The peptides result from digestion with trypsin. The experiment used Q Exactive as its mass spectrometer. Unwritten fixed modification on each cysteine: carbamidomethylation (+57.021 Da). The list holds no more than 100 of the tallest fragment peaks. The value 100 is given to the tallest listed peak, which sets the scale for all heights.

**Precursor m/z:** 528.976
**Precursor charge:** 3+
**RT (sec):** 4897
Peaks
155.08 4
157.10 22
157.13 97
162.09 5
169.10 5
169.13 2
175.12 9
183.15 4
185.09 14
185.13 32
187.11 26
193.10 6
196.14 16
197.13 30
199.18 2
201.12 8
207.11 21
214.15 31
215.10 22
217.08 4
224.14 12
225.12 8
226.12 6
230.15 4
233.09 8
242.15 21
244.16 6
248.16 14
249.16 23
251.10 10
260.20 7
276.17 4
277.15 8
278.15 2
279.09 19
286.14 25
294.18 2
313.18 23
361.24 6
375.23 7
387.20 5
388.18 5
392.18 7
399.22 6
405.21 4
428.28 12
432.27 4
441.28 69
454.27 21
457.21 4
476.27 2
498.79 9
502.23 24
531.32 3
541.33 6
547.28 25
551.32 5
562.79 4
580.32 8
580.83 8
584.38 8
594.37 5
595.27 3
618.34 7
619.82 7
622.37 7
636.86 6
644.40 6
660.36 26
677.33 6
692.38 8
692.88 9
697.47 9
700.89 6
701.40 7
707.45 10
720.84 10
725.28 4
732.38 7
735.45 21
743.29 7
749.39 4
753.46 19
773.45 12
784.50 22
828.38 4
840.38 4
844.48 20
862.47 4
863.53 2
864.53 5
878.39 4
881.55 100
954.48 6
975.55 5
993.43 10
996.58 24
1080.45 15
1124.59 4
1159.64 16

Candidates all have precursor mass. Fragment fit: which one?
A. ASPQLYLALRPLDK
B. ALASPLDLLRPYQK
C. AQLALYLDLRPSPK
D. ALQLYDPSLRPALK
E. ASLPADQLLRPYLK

D fits best.

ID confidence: 0.99
Peak identities: a_2 = 157.13 | b_2 = 185.13 | y_2 = 260.20 | b_3 = 313.18 | internal LYD = 392.18 | internal QLY = 405.21 | y_4 = 428.28 | y_8-H2O++ = 432.27 | y_8++ = 441.28 | internal PSLR = 454.27 | y_9++ = 498.79 | internal PSLRP = 551.32 | y_10++ = 580.32 | y_10++ isotope = 580.83 | y_5 = 584.38 | internal PSLRPA = 622.37 | y_11++ = 636.86 | y_12-NH3++ = 692.38 | y_12-NH3++ isotope = 692.88 | y_6 = 697.47 | y_12++ = 700.89 | y_7 = 784.50 | y_8-H2O = 863.53 | y_8-NH3 = 864.53 | y_8 = 881.55 | y_9 = 996.58 | y_10 = 1159.64